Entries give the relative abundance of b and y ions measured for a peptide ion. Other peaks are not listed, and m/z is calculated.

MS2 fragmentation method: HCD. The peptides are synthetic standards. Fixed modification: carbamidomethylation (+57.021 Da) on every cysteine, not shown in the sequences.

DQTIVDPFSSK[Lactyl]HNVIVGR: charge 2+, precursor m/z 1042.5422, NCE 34
175.1190/141 y1
232.1404/303 y2
244.0928/442 b2
331.2088/144 y3
345.1405/470 b3
444.2929/127 y4
458.2245/79 b4
543.3613/47 y5
584.8253/52 y10 2+
657.4042/135 y6
658.3595/36 y11 2+
706.8859/336 y12 2+
764.3994/66 y13 2+
794.4631/187 y7
994.5792/88 y8
1081.6113/114 y9
1168.6433/191 y10
1315.7117/93 y11
1412.7645/1000 y12
1427.6802/43 b12
1527.7914/276 y13
1626.8599/166 y14

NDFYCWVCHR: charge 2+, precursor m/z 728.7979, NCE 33
175.1190/556 y1
230.0771/756 b2
312.1779/208 y2
377.1456/734 b3
459.1971/95 y6 2+
472.2085/484 y3
540.2089/50 b4
540.7288/80 y7 2+
571.2769/513 y4
614.2629/68 y8 2+
757.3563/718 y5
917.3869/1000 y6
1080.4502/760 y7
1227.5187/157 y8

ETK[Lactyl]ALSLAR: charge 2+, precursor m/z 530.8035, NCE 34
175.1190/191 y1
231.0975/17 b2
246.1561/83 y2
359.2401/107 y3
415.7584/58 y7 2+
431.2137/46 b3
446.2722/578 y4
466.2822/18 y8 2+
502.2508/8 b4
559.3562/669 y5
630.3933/1000 y6
830.5094/270 y7
931.5571/22 y8

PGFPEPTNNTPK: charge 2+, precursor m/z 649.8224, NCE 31
147.1128/136 y1
155.0815/1000 b2
244.1656/146 y2
302.1499/414 b3
386.2034/89 y7 2+
399.2027/39 b4
459.2562/74 y4
499.2511/218 y9 2+
528.2453/86 b5
572.7853/106 y10 2+
573.2991/62 y5
601.2960/11 y11 2+
625.2980/5 b6
674.3468/23 y6
726.3457/6 b7
771.3995/463 y7
840.3887/21 b8
900.4421/91 y8
954.4316/21 b9
997.4949/685 y9
1055.4792/18 b10
1144.5634/31 y10
1201.5848/78 y11

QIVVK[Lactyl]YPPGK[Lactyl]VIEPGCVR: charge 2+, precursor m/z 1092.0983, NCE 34
175.1190/461 y1
242.1499/856 b2
341.2183/1000 b3
440.2867/384 b4
640.4028/171 b5

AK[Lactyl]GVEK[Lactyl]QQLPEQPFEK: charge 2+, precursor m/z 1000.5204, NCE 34
147.1128/69 y1
272.1605/274 b2
276.1554/89 y2
329.1819/455 b3
423.2238/78 y3
428.2504/101 b4
520.2766/828 y4
557.2930/78 b5
648.3351/92 y5
757.4091/87 b6
777.3777/34 y6
874.4305/1000 y7
987.5146/212 y8
1013.5262/48 b8
1115.5731/97 y9
1243.6317/89 y10
1443.7478/68 y11
1572.7904/84 y12
1728.8802/51 y14

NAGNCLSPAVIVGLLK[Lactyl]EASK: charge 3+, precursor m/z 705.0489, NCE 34
147.1128/123 y1
186.0873/90 b2
234.1448/137 y2
243.1088/25 b3
305.1819/145 y3
357.1517/166 b4
374.2160/29 y6 2+
430.7580/16 y7 2+
434.2245/188 y4
634.3406/443 y5
747.4247/358 y6
860.5088/175 y7
917.5302/1000 y8
1016.5986/425 y9
1129.6827/135 y10
1228.7511/25 y11
1396.8409/40 y13

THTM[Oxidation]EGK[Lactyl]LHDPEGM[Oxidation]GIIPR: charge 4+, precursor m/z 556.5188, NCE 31
136.5895/33 y2 2+
175.1190/623 y1
193.1315/23 y3 2+
239.1139/347 b2
272.1717/666 y2
337.1341/60 b6 2+
340.1616/82 b3
351.7020/4 y6 2+
380.2127/75 y7 2+
385.2558/1000 y3
445.8714/17 b11 3+
450.8993/12 y12 3+
487.1969/15 b4
488.8857/55 b12 3+
493.2604/98 y9 2+
498.3398/136 y4
550.7739/22 y10 2+
555.3613/765 y5
556.9046/73 b14 3+
562.2637/116 b9 2+
619.7772/343 b10 2+
651.3011/7 b17 3+
662.3204/43 y17 3+
668.3035/193 b11 2+
673.2610/5 b6
702.3967/59 y6
732.8248/84 b12 2+
761.3356/507 b13 2+
804.4141/6 y14 2+
834.8533/69 b14 2+
863.3640/124 b15 2+
873.3771/11 b7
888.4608/22 y8
986.4612/23 b8
1061.5065/68 y18 2+
1123.5200/7 b9
1238.5470/53 b10

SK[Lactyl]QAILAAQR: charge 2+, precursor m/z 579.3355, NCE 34
175.1190/108 y1
279.6715/5 y5 2+
288.1554/467 b2
303.1775/53 y2
374.2146/116 y3
416.2140/197 b3
445.2518/261 y4
487.2511/156 b4
535.8195/19 y9 2+
558.3358/476 y5
600.3351/26 b5
671.4199/363 y6
742.4570/688 y7
870.5156/1000 y8

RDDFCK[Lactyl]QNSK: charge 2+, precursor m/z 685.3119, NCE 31
147.1128/759 y1
234.1448/1000 y2
272.1353/338 b2
348.1878/595 y3
387.1623/867 b3
476.2463/219 y4
534.2307/306 b4
694.2614/12 b5
983.4615/2 y7
1213.5154/4 y9

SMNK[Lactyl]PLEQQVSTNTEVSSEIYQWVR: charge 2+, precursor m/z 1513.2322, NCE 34
175.1190/478 y1
274.1874/269 y2
333.1227/211 b3
460.2667/695 y3
533.2388/708 b4
588.3253/380 y4
751.3886/636 y5
864.4727/383 y6
1080.5472/358 y8
1167.5793/1000 y9
1266.6477/455 y10
1395.6903/407 y11
1496.7380/338 y12
1610.7809/308 y13
1798.8606/707 y15
1897.9291/361 y16

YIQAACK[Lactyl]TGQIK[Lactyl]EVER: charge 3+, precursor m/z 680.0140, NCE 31
175.1190/451 y1
277.1547/306 b2
304.1616/195 y2
366.6980/134 y5 2+
403.2299/216 y3
405.2133/262 b3
423.2400/109 y6 2+
476.2504/146 b4
532.2725/550 y4
533.2553/26 b9 2+
547.2875/166 b5
566.3038/19 y9 2+
597.2846/6 b10 2+
666.3619/30 y10 2+
732.3887/1000 y5
781.8958/3 y12 2+
845.4727/766 y6
907.4342/22 b7
973.5313/175 y7
1030.5527/571 y8
1065.5034/56 b9
1131.6005/292 y9
1193.5619/3 b10
1331.7166/62 y10

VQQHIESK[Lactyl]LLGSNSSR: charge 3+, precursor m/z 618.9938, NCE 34
175.1190/260 y1
228.1343/49 b2
262.1510/24 y2
304.1433/18 y6 2+
349.1830/23 y3
360.6854/24 y7 2+
463.2259/59 y4
493.2518/70 b4
511.7669/50 b8 2+
550.2579/171 y5
606.3358/92 b5
607.2794/1000 y6
720.3635/511 y7
735.3784/127 b6
750.3943/22 y13 2+
822.4105/104 b7
833.4476/132 y8
1022.5266/213 b8
1033.5636/15 y9
1135.6106/140 b9

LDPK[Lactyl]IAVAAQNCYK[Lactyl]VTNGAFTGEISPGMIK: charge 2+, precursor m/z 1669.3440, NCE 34
229.1183/73 b2
260.1969/117 y2
391.2374/59 y3
526.2871/435 b4
545.3116/1000 y5
632.3436/536 y6
639.3712/245 b5
710.4083/435 b6
745.4277/93 y7
809.4767/311 b7
880.5139/178 b8
931.4918/280 y9
951.5510/135 b9
1032.5394/166 y10
1179.6078/176 y11
1307.6664/127 y13
1421.7094/117 y14
1522.7570/139 y15
1621.8254/86 y16